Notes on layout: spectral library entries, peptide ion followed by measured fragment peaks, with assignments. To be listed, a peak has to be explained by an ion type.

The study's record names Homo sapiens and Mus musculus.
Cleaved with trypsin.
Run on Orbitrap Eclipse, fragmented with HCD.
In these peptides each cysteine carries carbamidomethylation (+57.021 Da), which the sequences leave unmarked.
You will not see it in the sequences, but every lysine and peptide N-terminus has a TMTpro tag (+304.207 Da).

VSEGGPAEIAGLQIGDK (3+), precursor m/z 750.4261
155.081 6 (int(GP))
169.097 5 (int(PA))
242.150 14 (int(LQ))
298.140 22 (int(PAE))
299.171 6 (int(GLQ))
305.214 22 (intact tag)
404.283 27 (b1)
451.320 100 (y1)
491.315 9 (b2)
566.347 13 (y2)
620.357 12 (b3)
623.368 61 (y3)
677.378 13 (b4)
716.389 22 (b5-H2O)
734.400 90 (b5)
736.452 28 (y4)
847.484 10 (y5-NH3)
864.510 7 (y5)
902.489 26 (b7)
1003.536 8 (a8)
1031.532 70 (b8)
1034.615 8 (y7)
1144.616 10 (b9)
1272.673 8 (b11)
Reliability: 0.99

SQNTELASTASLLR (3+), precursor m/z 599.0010
158.092 7 (y1-NH3)
175.119 33 (y1)
201.124 9 (int(SL))
231.098 7 (int(TE))
271.177 12 (y2-NH3)
288.203 9 (y2)
305.215 16 (intact tag)
392.247 49 (b1)
401.288 7 (y3)
488.320 27 (y4)
492.312 9 (a2)
502.295 12 (b2-H2O)
520.306 69 (b2)
559.357 37 (y5)
606.354 8 (a3)
634.349 61 (b3)
660.405 32 (y6)
707.402 7 (a4)
717.386 26 (b4-H2O)
729.425 7 (y7-H2O)
735.397 26 (b4)
747.437 95 (y7)
800.463 12 (y8-H2O)
818.474 100 (y8)
836.443 14 (a5)
846.427 7 (b5-H2O)
847.413 9 (b5-NH3)
864.438 90 (b5)
913.547 8 (y9-H2O)
931.558 57 (y9)
977.523 7 (b6)
1060.600 17 (y10)
Reliability: 0.99

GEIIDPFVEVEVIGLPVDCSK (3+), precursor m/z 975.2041
120.080 16 (imm. F)
169.133 4 (int(PV-CO))
185.092 2 (int(DP-CO))
197.128 2 (int(PV))
201.123 6 (int(ID-CO))
213.087 2 (int(DP))
217.133 12 (int(PF-CO))
229.118 15 (int(ID))
245.128 8 (int(PF))
305.214 5 (intact tag)
312.155 4 (int(PVD))
328.187 2 (int(VEV))
344.196 7 (int(PFV))
358.160 2 (int(EVE))
360.155 4 (int(DPF))
451.320 7 (y1)
459.224 2 (int(DPFV))
473.239 9 (int(IDPF))
491.278 12 (b2)
505.268 3 (y6^2)
538.351 6 (y2)
576.367 3 (a3)
604.362 22 (b3)
698.383 9 (y3)
717.446 24 (b4)
813.410 9 (y4)
832.473 100 (b5)
912.479 2 (y5)
929.525 4 (b6)
1009.530 23 (y6)
1048.601 3 (a7)
1076.594 20 (b7)
1147.667 2 (a8)
1175.662 6 (b8)
1179.636 4 (y8)
1304.706 5 (b9)
Reliability: 0.99

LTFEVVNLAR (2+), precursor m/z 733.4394
120.081 22 (imm. F)
158.093 19 (y1-NH3)
175.119 86 (y1)
305.215 32 (intact tag)
378.166 32 (int(TFE))
418.299 65 (b1)
456.257 23 (y4-NH3)
473.284 26 (y4)
477.234 18 (int(TFEV))
519.345 32 (b2)
666.414 20 (b3)
671.420 49 (y6)
777.450 15 (b4-H2O)
795.457 100 (b4)
800.461 19 (y7)
894.524 76 (b5)
947.533 28 (y8)
993.595 23 (b6)
1048.580 74 (y9)
1107.640 17 (b7)
Reliability: 0.99

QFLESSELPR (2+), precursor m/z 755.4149
120.081 12 (imm. F)
158.092 16 (y1-NH3)
175.119 49 (y1)
199.071 9 (int(ES-H2O))
217.082 8 (int(ES))
243.134 10 (int(LE))
255.145 87 (y2-NH3)
261.160 12 (int(FL))
272.172 79 (y2)
305.215 33 (intact tag)
368.230 18 (y3-NH3)
385.256 81 (y3)
405.278 24 (a1)
433.273 77 (b1)
514.298 14 (y4)
552.347 14 (a2)
580.342 68 (b2)
601.332 14 (y5)
670.353 9 (y6-H2O)
688.363 100 (y6)
693.426 49 (b3)
817.405 27 (y7)
822.468 43 (b4)
891.490 11 (b5-H2O)
909.500 18 (b5)
930.489 33 (y8)
978.521 15 (b6-H2O)
996.530 19 (b6)
1077.557 70 (y9)
1097.579 14 (a7)
1107.562 21 (b7-H2O)
1125.574 47 (b7)
1238.659 10 (b8)
Reliability: 0.99